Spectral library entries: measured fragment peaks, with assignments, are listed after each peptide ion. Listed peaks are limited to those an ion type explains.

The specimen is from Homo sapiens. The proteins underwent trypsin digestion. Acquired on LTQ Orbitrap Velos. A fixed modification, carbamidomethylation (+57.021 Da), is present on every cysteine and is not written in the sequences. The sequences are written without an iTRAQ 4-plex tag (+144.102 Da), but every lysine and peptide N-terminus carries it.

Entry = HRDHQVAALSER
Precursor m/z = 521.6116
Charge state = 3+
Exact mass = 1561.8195
MZ	Intensity (%)	label
1010.538	11	y9+
873.479	11	y8+
856.452	6	y8-NH3+
818.413	6	b5+
745.421	48	y7+
690.356	24	b4+
673.329	10	b4-NH3+
662.360	7	a4+
646.353	100	y6+
641.336	8	y11++
621.335	6	b10-H2O++
586.823	5	b9++
575.315	47	y5+
553.296	45	b3+
536.270	8	b3-NH3+
530.282	27	b8++
515.933	15	precursor-NH3+++
505.773	8	y9++
504.277	20	y4+
494.763	30	b7++
487.249	4	y4-NH3+
486.252	7	b7-NH3++
459.244	29	b6++
450.731	5	b6-NH3++
428.239	5	y8-H2O++
409.710	78	b5++
409.191	5	int. RDH
401.198	17	b5-NH3++
400.705	7	b5-H2O++
391.193	11	y3+
374.167	9	y3-NH3+
345.681	27	b4++
337.166	4	b4-NH3++
277.152	34	b3++
266.125	8	int. HQ
217.082	5	int. SE
175.119	47	y1+
158.092	8	y1-NH3+
110.071	17	imm H
Match probability: 99%